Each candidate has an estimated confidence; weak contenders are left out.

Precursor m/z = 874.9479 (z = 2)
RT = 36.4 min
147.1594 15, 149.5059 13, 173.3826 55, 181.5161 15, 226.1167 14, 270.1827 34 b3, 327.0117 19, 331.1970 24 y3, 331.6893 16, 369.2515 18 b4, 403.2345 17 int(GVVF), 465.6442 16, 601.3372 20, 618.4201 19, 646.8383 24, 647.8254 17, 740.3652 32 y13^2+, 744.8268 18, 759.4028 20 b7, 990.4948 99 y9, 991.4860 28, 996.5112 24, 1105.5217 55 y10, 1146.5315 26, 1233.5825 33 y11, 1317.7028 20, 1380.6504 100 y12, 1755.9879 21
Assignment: IGVVFQDPM[Oxidation]TSLNPSK
Estimated probability: 0.90
Also possible: none close
Mods: oxidation on M9
Formula: C77H125N19O25S
Theoretical neutral mass: 1747.8815 Da
Explained intensity: 53%
Cleavages seen: 6 of 15
Protein match: Glutathione import ATP-binding protein GsiA (gsiA1, A0A0D8FYT6)
Residues: 92-107
Taxon: Ferrimicrobium acidiphilum
Residues the ladder does not order: I1-V3, P8-N13, P14-K16

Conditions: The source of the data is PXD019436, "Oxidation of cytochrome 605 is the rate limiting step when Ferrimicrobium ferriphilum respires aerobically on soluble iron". Species sampled: Ferrimicrobium acidiphilum DSM 19497. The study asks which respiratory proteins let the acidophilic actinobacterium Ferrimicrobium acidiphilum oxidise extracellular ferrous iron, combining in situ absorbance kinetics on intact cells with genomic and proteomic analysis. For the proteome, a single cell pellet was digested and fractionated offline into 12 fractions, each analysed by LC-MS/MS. The proteins were cleaved with trypsin. Instrument: Orbitrap Fusion; fragmentation: HCD.